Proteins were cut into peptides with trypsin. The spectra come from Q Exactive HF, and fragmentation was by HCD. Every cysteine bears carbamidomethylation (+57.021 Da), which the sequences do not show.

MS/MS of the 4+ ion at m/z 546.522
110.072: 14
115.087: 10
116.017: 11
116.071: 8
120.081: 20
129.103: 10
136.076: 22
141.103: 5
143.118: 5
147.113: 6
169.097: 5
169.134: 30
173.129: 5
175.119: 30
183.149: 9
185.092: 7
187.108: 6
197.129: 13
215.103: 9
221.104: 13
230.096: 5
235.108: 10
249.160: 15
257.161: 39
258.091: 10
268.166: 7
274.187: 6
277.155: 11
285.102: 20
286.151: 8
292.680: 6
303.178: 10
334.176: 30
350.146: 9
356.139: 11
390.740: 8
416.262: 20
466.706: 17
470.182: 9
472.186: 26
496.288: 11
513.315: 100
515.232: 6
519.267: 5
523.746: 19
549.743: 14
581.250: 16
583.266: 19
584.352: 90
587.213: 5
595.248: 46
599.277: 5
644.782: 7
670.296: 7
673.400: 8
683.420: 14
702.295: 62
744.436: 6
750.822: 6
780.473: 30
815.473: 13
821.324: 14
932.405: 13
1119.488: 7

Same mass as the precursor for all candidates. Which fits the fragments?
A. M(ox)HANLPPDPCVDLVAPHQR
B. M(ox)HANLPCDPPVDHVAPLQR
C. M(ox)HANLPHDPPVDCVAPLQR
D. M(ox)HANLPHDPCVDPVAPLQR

D - M(ox)HANLPHDPCVDPVAPLQR.

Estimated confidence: almost certain, 99%
Annotated peaks: 175.119 = y1, 303.178 = y2, 416.262 = y3, 513.315 = y4, 257.161 = y4^2+, 584.352 = y5, 292.680 = y5^2+, 683.420 = y6, 780.473 = y7, 390.740 = y7^2+, 285.102 = b2, 356.139 = b3, 470.182 = b4, 583.266 = b5, 932.405 = b8, 466.706 = b8^2+, 515.232 = b9^2+, 595.248 = b10^2+, 644.782 = b11^2+, 702.295 = b12^2+, 750.822 = b13^2+, 286.151 = y2-NH3, 496.288 = y4-NH3, 221.104 = b2-CH4SO, 519.267 = b5-CH4SO, 141.103 = internal AP-CO, 169.097 = internal AP, 169.134 = internal PV-CO, 187.108 = internal VD-CO, 197.129 = internal PV, 215.103 = internal VD, 230.096 = internal PC-CO, 258.091 = internal PC, 268.166 = internal PVA, 350.146 = internal PHD, 472.186 = internal DPCV, 110.072 = imm H